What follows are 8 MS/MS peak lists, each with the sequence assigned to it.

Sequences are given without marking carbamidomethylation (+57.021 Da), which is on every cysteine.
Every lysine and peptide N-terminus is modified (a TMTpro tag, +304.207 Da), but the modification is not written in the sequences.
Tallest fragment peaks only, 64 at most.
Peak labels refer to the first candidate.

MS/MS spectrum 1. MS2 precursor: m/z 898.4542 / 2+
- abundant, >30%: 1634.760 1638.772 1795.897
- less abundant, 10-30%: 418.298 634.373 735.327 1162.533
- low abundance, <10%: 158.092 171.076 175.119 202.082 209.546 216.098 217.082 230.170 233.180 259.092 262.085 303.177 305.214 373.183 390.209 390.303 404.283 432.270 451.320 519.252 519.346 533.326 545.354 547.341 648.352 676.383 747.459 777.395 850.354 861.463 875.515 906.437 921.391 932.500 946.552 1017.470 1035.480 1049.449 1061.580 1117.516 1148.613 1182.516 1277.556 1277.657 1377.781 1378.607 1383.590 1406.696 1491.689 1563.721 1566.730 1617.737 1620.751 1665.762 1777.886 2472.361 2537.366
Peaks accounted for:
- y1, 175.12
- y2, 303.18
- y3, 390.21
- y4, 519.25
- y6, 735.33
- y7, 850.35
- y8, 921.39
- y9, 1049.45
- y10, 1162.53
- y11, 1277.56
- y12, 1378.61
- b1, 418.30
- b2, 519.35
- b3, 634.37
- b4, 747.46
- b5, 875.52
- b6, 946.55
- b7, 1061.58
- b8, 1148.61
- b9, 1277.66
- b10, 1406.70
- y1-NH3, 158.09
- y3-NH3, 373.18
- a1, 390.30
- prec, 1795.90
- cleaved tag, 305.21
Assignment: LTDLQADSEESQR, 0.99
Formula: C67[13C]7H123N19[15N]2O30
Bond coverage: 12 of 12
Observed mass: 1794.894 Da
Residues the ladder does not order: none

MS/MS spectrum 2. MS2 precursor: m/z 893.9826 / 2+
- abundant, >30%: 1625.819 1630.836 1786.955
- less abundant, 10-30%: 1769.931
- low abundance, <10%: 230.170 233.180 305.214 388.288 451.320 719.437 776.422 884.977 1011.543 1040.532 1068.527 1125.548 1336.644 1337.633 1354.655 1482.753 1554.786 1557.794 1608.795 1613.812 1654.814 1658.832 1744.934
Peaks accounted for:
- y1, 451.32
- y4, 719.44
- y6, 1011.54
- b4, 776.42
- b6, 1068.53
- b7, 1125.55
- b9, 1336.64
- a6, 1040.53
- prec-H2O^2+, 884.98
- prec, 1786.96
- cleaved tag, 305.21
Assignment: GREEYEGPNK, 0.90
Formula: C65[13C]14H125N17[15N]4O25
Bond coverage: 4 of 9
Observed mass: 1785.951 Da
Residues the ladder does not order: G1-E4, Y5-E6, P8-N9

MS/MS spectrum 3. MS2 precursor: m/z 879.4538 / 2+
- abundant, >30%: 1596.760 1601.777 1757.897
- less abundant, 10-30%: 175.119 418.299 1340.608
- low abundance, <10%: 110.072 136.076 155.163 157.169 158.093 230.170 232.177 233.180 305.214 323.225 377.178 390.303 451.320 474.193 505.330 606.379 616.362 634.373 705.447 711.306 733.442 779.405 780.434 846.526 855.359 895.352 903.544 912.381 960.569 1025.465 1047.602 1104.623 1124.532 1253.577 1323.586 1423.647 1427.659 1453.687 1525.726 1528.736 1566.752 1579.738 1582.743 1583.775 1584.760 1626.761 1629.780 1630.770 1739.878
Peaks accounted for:
- y1, 175.12
- y3, 377.18
- y6, 711.31
- y8, 855.36
- y9, 912.38
- y10, 1025.47
- y11, 1124.53
- y12, 1253.58
- y13, 1340.61
- b1, 418.30
- b2, 505.33
- b3, 634.37
- b4, 733.44
- b5, 846.53
- b6, 903.54
- b7, 960.57
- b8, 1047.60
- b9, 1104.62
- b13, 1583.78
- y1-NH3, 158.09
- y4-NH3, 474.19
- y9-NH3, 895.35
- y13-NH3, 1323.59
- b3-H2O, 616.36
- b13-NH3, 1566.75
- a1, 390.30
- a3, 606.38
- a4, 705.45
- prec, 1757.90
- immonium Y, 136.08
- cleaved tag, 305.21
Assignment: ISEVLGGSGYNSDR, 0.99
Formula: C68[13C]7H121N19[15N]2O27
Bond coverage: 11 of 13
Observed mass: 1756.893 Da
Residues the ladder does not order: Y10-N11, S12-D13

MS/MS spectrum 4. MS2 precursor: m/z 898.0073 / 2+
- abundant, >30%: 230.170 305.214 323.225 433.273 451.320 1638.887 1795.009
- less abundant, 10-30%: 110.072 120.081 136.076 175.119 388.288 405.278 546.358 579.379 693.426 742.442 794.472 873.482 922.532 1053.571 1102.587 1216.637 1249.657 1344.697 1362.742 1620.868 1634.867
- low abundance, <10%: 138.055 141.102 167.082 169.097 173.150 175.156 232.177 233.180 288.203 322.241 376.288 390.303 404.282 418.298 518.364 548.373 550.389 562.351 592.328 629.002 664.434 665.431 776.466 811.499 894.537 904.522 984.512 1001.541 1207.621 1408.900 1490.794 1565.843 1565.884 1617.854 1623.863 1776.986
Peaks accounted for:
- y1, 451.32
- y2, 579.38
- y3, 742.44
- y4, 873.48
- y5, 1001.54
- y6, 1102.59
- y7, 1249.66
- y8, 1362.74
- b1, 433.27
- b2, 546.36
- b3, 693.43
- b4, 794.47
- b5, 922.53
- b6, 1053.57
- b7, 1216.64
- b8, 1344.70
- y2-NH3, 562.35
- y5-NH3, 984.51
- b4-H2O, 776.47
- b5-H2O, 904.52
- a1, 405.28
- a2, 518.36
- a3, 665.43
- a5, 894.54
- prec, 1795.01
- immonium F, 120.08
- immonium Y, 136.08
- cleaved tag, 305.21
Assignment: QLFTQMYQK, 0.99
Formula: C70[13C]14H133N15[15N]4O21S
Bond coverage: 8 of 8
Observed mass: 1794.000 Da
Residues the ladder does not order: none

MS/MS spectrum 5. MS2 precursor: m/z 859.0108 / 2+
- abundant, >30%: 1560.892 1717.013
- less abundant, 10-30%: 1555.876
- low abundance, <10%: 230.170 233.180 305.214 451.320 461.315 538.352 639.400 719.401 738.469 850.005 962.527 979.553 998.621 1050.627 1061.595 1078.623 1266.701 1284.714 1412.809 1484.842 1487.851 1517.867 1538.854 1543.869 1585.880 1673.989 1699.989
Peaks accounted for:
- y1, 451.32
- y2, 538.35
- y3, 639.40
- y4, 738.47
- y6, 998.62
- b1, 461.32
- b3, 719.40
- b5, 979.55
- b6, 1078.62
- b8, 1266.70
- b5-NH3, 962.53
- b6-NH3, 1061.60
- a6, 1050.63
- prec-H2O^2+, 850.01
- prec, 1717.01
- cleaved tag, 305.21
Assignment: REELFVTSK, 0.90
Formula: C65[13C]14H131N15[15N]4O22
Bond coverage: 6 of 8
Observed mass: 1716.007 Da
Residues the ladder does not order: L4-F5

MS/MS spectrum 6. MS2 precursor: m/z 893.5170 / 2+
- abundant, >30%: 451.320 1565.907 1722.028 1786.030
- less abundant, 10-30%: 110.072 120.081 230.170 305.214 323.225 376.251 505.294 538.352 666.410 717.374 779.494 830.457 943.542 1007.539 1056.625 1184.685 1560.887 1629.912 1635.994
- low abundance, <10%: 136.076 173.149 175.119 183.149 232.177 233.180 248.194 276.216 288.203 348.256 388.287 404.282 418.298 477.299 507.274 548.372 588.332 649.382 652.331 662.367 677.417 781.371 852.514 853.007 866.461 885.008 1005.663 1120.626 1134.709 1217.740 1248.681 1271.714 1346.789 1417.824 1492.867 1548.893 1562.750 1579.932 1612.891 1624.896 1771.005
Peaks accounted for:
- y1, 451.32
- y2, 538.35
- y3, 666.41
- y4, 779.49
- y6, 1005.66
- y7, 1134.71
- b1, 376.25
- b2, 505.29
- b3, 652.33
- b4, 781.37
- b6, 1007.54
- b7, 1120.63
- b8, 1248.68
- y3-NH3, 649.38
- y8-CH4SO, 1217.74
- y9-CH4SO, 1346.79
- b3-CH4SO, 588.33
- b4-CH4SO, 717.37
- b5-CH4SO, 830.46
- b6-CH4SO, 943.54
- b7-CH4SO, 1056.63
- b8-CH4SO, 1184.69
- b9-CH4SO, 1271.71
- a1, 348.26
- a2, 477.30
- prec-NH3^2+, 885.01
- prec, 1786.03
- cleaved tag, 305.21
Assignment: AEM(+15.99)ELLLQSK, 0.99
Formula: C66[13C]14H138N14[15N]4O24S
Bond coverage: 8 of 9
Observed mass: 1785.019 Da
Residues the ladder does not order: none

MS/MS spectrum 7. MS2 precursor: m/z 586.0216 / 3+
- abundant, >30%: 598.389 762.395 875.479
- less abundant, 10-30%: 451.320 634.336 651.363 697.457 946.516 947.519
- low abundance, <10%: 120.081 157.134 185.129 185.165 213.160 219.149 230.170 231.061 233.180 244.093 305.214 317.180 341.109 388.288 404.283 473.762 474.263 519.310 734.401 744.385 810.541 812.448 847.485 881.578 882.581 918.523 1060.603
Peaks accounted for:
- y1, 451.32
- y2, 598.39
- y3, 697.46
- y4, 810.54
- y5, 881.58
- b1, 404.28
- b2, 519.31
- b3, 634.34
- b4, 762.40
- b5, 875.48
- b6, 946.52
- b4-H2O, 744.39
- a4, 734.40
- a5, 847.49
- a6, 918.52
- int(LA-CO), 157.13
- int(LA), 185.13
- int(IV-CO), 185.17
- int(IV), 213.16
- int(DD), 231.06
- int(DQ), 244.09
- immonium F, 120.08
- cleaved tag, 305.21
- y5 isotope, 882.58
Assignment: VDDQLAIVFK, 0.99
Formula: C69[13C]14H136N14[15N]4O22
Bond coverage: 9 of 9
Observed mass: 1755.043 Da
Residues the ladder does not order: none

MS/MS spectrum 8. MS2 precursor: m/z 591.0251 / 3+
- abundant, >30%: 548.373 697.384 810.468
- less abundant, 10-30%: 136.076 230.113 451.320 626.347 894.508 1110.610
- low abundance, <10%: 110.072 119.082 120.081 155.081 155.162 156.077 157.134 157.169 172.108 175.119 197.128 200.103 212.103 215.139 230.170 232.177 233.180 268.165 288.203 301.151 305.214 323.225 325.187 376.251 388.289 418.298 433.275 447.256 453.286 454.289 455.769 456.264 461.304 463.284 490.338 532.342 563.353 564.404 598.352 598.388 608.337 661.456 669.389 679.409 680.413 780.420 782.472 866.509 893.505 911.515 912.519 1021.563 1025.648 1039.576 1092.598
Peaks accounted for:
- y1, 451.32
- y2, 548.37
- y3, 661.46
- b1, 376.25
- b2, 463.28
- b3, 626.35
- b4, 697.38
- b5, 810.47
- b6, 911.52
- b7, 1039.58
- b8, 1110.61
- b3-H2O, 608.34
- b6-H2O, 893.51
- b7-H2O, 1021.56
- b8-H2O, 1092.60
- a3, 598.35
- a4, 669.39
- a5, 782.47
- int(QA-CO), 172.11
- int(LT-H2O), 197.13
- int(QA), 200.10
- int(TQ-H2O), 212.10
- int(LT), 215.14
- int(TQ), 230.11
- int(TQA), 301.15
- immonium Y, 136.08
- cleaved tag, 305.21
Assignment: ASYALTQAIPK, 0.99
Formula: C69[13C]14H137N15[15N]4O22
Bond coverage: 10 of 10
Observed mass: 1770.053 Da
Residues the ladder does not order: none

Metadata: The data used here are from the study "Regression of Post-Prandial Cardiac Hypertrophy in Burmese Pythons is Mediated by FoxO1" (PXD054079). Source species: Python bivittatus. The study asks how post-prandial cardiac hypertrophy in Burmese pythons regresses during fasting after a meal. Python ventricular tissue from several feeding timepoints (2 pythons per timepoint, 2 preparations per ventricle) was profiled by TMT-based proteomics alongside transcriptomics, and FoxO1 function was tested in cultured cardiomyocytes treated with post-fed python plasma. Protease used: trypsin. Spectrometer: Q Exactive HF-X. Note that fragments of known charge are reported as if singly charged.